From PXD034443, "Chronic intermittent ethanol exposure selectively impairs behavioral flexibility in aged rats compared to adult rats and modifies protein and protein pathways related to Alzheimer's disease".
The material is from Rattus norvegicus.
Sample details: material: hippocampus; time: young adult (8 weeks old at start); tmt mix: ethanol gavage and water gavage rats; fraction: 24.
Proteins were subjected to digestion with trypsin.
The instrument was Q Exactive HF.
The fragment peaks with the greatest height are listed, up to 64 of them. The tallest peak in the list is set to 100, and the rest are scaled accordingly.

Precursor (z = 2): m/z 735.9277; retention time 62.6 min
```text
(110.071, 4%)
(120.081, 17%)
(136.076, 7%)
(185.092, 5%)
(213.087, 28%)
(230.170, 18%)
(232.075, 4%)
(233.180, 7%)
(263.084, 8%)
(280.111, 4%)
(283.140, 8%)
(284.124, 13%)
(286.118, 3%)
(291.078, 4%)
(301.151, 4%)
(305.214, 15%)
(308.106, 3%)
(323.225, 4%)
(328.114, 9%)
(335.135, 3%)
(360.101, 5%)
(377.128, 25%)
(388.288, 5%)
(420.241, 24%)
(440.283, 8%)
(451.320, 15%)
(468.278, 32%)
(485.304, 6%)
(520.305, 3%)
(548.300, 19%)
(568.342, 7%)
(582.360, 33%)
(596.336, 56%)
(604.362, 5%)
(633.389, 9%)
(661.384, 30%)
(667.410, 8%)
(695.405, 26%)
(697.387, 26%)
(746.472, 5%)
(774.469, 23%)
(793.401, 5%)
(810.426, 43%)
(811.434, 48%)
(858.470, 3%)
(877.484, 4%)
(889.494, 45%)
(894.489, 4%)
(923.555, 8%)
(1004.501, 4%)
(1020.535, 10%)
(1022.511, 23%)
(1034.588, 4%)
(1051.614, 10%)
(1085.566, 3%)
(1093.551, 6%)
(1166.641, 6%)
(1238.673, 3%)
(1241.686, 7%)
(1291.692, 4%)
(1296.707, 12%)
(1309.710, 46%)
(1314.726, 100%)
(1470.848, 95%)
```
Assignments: y1+ 451.320 | y2+ 582.360 | y3+ 697.387 | y5+ 923.555 | y6+ 1051.614 | b1+ 420.241 | b2+ 548.300 | b3+ 661.384 | b4+ 774.469 | b5+ 889.494 | b6+ 1020.535 | y6-NH3+ 1034.588 | a2+ 520.305 | a3+ 633.389 | a4+ 746.472 | p+ 1470.848 | cleaved tag 305.214
Sequence: (tmtpro)-DQLIDMK(tmtpro), 0.99
Modified residues: a TMTpro tag on the N-terminus and a TMTpro tag on K7; Elemental formula: C52[13C]14H113N11[15N]4O19S; Theoretical neutral mass: 1469.8409 Da; Mass error: -0.0 ppm; Intensity explained: 36%; Cleavages seen: 6 of 6; Taxon: Rattus norvegicus; Precursor neutral mass: 1469.841 Da; Residues the ladder does not order: none